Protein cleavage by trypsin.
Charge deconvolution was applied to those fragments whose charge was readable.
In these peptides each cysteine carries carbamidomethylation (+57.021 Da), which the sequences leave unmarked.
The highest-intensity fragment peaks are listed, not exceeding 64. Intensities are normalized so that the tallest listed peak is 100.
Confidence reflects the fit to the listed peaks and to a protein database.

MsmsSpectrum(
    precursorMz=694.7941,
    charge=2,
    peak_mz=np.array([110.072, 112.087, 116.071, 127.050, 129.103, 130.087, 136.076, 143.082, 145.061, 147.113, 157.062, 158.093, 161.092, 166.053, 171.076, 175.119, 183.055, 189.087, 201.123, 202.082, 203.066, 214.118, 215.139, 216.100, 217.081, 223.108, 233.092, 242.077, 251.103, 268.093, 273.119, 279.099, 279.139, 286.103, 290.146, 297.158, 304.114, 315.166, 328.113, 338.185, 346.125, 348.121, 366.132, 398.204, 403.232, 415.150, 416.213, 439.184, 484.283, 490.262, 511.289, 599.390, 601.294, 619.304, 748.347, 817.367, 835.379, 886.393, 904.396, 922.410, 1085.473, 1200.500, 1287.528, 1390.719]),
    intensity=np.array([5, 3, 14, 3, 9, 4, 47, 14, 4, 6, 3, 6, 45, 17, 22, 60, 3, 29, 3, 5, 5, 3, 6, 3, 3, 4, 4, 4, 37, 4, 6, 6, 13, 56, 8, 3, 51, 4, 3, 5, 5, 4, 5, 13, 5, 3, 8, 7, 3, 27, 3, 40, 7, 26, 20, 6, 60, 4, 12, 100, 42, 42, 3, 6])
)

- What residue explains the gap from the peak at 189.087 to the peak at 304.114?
  That is a gap of 115.027, so it matches aspartate (D) (residue mass 115.027).

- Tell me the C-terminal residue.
  Arginine, symbol R.

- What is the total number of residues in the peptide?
  Length: 12 residues.

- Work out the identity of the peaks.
  112.087 (immonium R-NH3), 136.076 (immonium Y), 158.093 (y1-NH3), 161.092 (a2), 171.076 (b2-H2O), 175.119 (y1), 189.087 (b2), 201.123 (internal SL), 203.066 (internal SD), 217.081 (internal SE), 223.108 (internal YS-CO), 233.092 (internal YS-H2O), 251.103 (internal YS), 273.119 (y2-NH3), 279.099 (internal DY), 286.103 (b3-H2O), 290.146 (y2), 304.114 (b3), 328.113 (internal SEE-H2O), 346.125 (internal SEE), 348.121 (internal SDY-H2O), 366.132 (internal SDY), 403.232 (y3), 490.262 (y4), 601.294 (y5-H2O), 619.304 (y5), 748.347 (y6), 817.367 (y7-H2O), 835.379 (y7), 904.396 (y8-H2O), 922.410 (y8), 1085.473 (y9), 1200.500 (y10), 1287.528 (y11)

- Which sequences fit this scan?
  TSDYSSEESLDR 0.99

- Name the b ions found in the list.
  b2 and b3.

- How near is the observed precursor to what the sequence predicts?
  That is an error of -0.2 ppm, since the calculated m/z is 694.7942.

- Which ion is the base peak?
  Peak m/z 922.410 -> y8: the last 8 residues (SSEESLDR), charge 1+.